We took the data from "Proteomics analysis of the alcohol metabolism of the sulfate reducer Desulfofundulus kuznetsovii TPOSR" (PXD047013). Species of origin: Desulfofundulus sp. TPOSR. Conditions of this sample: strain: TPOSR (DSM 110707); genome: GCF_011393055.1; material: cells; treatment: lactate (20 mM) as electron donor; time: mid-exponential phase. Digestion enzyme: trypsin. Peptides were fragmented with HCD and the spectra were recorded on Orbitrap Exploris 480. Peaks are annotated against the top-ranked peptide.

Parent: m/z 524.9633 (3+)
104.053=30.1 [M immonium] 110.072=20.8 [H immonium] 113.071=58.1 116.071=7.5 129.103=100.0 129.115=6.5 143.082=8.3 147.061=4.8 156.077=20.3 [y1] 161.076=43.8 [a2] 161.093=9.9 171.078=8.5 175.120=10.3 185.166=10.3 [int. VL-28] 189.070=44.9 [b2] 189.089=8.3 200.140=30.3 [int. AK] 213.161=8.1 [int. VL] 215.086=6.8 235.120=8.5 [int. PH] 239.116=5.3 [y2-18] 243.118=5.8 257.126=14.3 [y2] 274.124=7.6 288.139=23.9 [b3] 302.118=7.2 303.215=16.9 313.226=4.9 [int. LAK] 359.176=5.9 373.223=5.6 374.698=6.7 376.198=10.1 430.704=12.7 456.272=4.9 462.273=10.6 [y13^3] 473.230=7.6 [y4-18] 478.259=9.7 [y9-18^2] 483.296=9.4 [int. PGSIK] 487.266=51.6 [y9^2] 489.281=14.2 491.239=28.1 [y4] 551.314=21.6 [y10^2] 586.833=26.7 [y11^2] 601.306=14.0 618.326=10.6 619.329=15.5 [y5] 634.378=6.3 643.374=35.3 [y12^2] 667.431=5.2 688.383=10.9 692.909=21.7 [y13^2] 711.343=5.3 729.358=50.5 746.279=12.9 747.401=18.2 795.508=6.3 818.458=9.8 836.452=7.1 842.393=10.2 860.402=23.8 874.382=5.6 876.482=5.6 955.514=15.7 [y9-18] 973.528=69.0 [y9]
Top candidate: GMVLAKPGSIKPHTH - very high
Chemical formula: C70H117N21O18S; Bonds covered: 9 of 14; Peptide ends: one end was not made by the enzyme; Stretches of unproven order: G1-M2, P7-I10, P12-H13